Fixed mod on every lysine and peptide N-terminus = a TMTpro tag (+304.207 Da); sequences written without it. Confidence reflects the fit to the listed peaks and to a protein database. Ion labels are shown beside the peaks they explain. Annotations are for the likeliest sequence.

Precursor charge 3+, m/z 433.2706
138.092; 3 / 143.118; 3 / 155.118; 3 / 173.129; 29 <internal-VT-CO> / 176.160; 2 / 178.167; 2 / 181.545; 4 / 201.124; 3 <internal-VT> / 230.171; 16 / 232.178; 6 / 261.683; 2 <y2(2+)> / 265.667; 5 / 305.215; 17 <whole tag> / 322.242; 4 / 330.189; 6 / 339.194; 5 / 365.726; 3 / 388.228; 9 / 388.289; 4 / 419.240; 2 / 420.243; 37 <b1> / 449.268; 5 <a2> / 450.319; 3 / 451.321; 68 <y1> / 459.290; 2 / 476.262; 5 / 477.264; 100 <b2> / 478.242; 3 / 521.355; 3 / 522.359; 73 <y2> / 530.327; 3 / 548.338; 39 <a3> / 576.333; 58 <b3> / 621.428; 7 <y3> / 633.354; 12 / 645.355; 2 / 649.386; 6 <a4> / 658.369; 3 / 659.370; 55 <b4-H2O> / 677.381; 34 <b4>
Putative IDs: {"DGVTVAK": 0.99}
Formula: C45[13C]14H102N10[15N]4O17
Error: +0.1 ppm
Share of listed intensity explained: 82%
Protein: 60 kDa heat shock protein, mitochondrial (Hspd1, P63038)

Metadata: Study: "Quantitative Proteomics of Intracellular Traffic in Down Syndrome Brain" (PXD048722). Organism of origin: Mus musculus. Recorded for this sample: strain: Ts65Dn x B6C3F1 offspring; material: cerebral cortex synaptic fraction; extract: Triton-insoluble synaptic fraction. Digested with trypsin. Measured on Orbitrap Fusion.